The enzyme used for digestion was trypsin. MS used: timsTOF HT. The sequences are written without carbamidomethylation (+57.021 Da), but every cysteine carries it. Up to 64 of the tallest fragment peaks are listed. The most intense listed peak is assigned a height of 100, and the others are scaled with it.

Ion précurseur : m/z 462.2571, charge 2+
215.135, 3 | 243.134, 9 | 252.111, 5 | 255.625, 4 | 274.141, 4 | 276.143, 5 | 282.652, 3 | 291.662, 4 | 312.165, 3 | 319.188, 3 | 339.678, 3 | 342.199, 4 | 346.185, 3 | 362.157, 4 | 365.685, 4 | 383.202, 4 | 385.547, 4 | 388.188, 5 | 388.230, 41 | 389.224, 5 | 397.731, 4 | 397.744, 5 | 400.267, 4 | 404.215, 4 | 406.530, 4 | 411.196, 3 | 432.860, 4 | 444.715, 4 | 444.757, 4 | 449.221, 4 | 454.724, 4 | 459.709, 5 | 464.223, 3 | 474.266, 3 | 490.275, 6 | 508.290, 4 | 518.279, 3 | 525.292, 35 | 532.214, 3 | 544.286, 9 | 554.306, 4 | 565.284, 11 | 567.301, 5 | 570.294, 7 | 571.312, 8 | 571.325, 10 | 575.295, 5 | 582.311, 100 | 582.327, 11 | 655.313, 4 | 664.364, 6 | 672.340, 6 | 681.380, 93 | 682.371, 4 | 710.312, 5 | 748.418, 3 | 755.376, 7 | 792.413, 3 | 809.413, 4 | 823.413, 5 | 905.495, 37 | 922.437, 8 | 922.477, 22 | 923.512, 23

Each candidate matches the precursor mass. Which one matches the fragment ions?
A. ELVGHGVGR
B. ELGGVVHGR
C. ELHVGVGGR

Selected: A, ELVGHGVGR. b and y ion matches: 8 for A, 3 for B and 4 for C.

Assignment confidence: 99%
Fragment annotation: 582.311: y6; 681.380: y7; 388.230: y4; 525.292: y5; 923.512: p; 565.284: y6-NH3; 243.134: b2; 664.364: y7-NH3; 389.224: y8-NH3^2+; 575.295: b6-H2O; 252.111: GHG internal; 291.662: y6^2+; 342.199: b3; 397.731: y8^2+; 518.279: b5-H2O; 215.135: a2